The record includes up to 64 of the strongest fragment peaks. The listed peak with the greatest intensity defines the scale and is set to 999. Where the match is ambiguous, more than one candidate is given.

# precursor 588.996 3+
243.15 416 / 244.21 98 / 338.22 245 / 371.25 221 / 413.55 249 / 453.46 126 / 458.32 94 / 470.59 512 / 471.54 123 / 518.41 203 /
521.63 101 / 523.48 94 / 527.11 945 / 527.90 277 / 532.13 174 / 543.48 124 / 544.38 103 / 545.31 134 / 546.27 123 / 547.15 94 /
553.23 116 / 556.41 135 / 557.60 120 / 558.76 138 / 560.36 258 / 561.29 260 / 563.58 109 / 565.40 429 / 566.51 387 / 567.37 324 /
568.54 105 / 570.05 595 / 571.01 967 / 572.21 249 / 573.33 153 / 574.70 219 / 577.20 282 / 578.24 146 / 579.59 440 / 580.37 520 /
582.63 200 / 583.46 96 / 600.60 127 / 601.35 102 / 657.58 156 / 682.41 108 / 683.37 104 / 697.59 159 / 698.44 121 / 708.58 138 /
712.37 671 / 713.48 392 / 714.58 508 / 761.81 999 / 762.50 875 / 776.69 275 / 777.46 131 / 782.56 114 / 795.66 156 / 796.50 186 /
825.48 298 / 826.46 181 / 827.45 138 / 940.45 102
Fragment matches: y2+ +YR 338.22, y5+ +FNL 712.37, y6+ +L 825.48, y8++ +FL 543.48, b3+ +KEI 371.25, b8+ 940.45, b9++ +L 527.11, b12++ +FNL 714.58, b5+ or y4+ 565.40, y5+ iso1 713.48, y6+ iso1 826.46
Top candidate: KEIPPN[+0.9840]FLLFNLYR [fairly confident]
Mods: deamidation on N6; Monoisotopic mass: 1763.9610 Da; Share of listed intensity explained: 25%; Bonds covered: 5 of 13; Precursor neutral mass: 1763.966 Da; Order taken from the database: K1-I3, P4-N6, F7-L8, F10-L12, Y13-R14

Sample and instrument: Sample details: run type: standard; material: synthetic tryptic peptide pool. Fragment spectra were generated by CID and measured on Orbitrap Fusion ETD. Expect fragment mass errors of up to 0.5 m/z. Origin: chemical peptide synthesis.